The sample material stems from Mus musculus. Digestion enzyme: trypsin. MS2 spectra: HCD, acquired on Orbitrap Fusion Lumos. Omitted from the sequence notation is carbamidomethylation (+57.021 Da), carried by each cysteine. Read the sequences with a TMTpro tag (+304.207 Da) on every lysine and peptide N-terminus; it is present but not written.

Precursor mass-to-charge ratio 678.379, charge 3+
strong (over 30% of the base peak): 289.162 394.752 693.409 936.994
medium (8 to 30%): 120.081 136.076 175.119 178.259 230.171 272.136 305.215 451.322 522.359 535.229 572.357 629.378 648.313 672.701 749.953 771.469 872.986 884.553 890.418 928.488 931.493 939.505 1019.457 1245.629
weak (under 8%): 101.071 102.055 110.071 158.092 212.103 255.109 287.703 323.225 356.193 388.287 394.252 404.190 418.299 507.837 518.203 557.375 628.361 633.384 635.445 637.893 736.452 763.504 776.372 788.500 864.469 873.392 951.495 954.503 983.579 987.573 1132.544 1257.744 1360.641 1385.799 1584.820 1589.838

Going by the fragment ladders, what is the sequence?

With m/z 678.379 and charge 3+, the precursor has a neutral mass of 2032.115 Da.

The y-ion series, read from the C-terminus, with a start of 19.018 (water plus a proton):
y1 175.119: +156.101 = R
y2 289.162: +114.043 = N
y3 404.190: +115.028 = D
y4 535.229: +131.039 = M
y5 648.313: +113.084 = L/I
y6 776.372: +128.059 = Q
y7 890.418: +114.046 = N
y8 1019.457: +129.039 = E
y9 1132.544: +113.087 = L/I
y10 1245.629: +113.085 = L/I
y11 1360.641: +115.012 = D
Subtract the last y ion from the whole peptide (MH+): 672.48 = a gap, left open

From the N-terminus, the b series, with one proton (1.007) as its origin:
b1 418.299: +417.292 = L/I with the terminal +304.21
b? 788.500: +370.201 = a gap, left open
b? 1257.744: +469.244 = a gap, left open
b? 1385.799: +128.055 = Q

Across the two ladders, b 418.299 to the complement of y 1360.641: 255.19 = a gap, left open

That gives L(255.19 Da)DLLENQLMDNR; these steps do not settle the rest. Read L as L or I.

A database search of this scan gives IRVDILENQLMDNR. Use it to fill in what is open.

255.19 Da is RV, whose residues add up to 255.170.
Total: 2032.106 Da calculated, 2032.115 Da from the precursor.

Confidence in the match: 0.99
Ion assignments: immonium Q (101.07) | immonium E (102.06) | y1-17 (158.09) | y1 (175.12) | y2-17 (272.14) | b2^2 (287.70) | y2 (289.16) | whole tag (305.22) | int. NQL (356.19) | b4^2 (394.75) | y3 (404.19) | b1 (418.30) | b6^2 (507.84) | y4-17 (518.20) | y4 (535.23) | b2-17 (557.38) | b7^2 (572.36) | b8^2 (629.38) | y5 (648.31) | precursor-17^3 (672.70) | b9^2 (693.41) | b10^2 (749.95) | b4-17 (771.47) | y6 (776.37) | b4 (788.50) | b12-17^2 (864.47) | b12^2 (872.99) | y7-17 (873.39) | b5-17 (884.55) | y7 (890.42) | y8 (1019.46) | y9 (1132.54) | y10 (1245.63) | b8 (1257.74) | y11 (1360.64) | b9 (1385.80)